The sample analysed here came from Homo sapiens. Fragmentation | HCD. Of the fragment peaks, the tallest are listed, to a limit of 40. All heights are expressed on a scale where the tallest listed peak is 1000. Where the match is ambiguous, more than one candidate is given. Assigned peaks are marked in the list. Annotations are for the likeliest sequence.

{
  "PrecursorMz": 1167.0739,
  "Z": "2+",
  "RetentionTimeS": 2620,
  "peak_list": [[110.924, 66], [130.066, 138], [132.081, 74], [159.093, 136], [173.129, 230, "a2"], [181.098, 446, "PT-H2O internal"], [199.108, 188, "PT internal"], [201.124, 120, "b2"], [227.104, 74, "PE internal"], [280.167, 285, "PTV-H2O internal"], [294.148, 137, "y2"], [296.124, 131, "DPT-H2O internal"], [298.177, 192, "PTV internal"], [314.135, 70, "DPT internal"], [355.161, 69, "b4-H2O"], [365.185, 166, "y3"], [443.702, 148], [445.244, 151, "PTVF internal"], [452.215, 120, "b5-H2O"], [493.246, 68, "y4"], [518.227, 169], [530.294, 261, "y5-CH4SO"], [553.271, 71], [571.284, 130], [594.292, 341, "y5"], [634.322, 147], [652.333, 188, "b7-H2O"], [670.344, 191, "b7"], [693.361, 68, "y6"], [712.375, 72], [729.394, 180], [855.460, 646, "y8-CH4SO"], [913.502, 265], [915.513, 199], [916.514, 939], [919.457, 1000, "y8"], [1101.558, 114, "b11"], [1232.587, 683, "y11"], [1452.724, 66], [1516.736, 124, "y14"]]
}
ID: SIGDPTVFGNLPTDPEVTQAM(ox)K
P(correct): 90%
Alternatives: n/a
Calculated mass: 2332.1257 Da
Backbone bonds with an ion: 10 of 21
Taxon: Homo sapiens
Order not fixed by the main ion series: S1-I2, G3-V7, G9-L11, P12-D14, P15-E16, M21-K22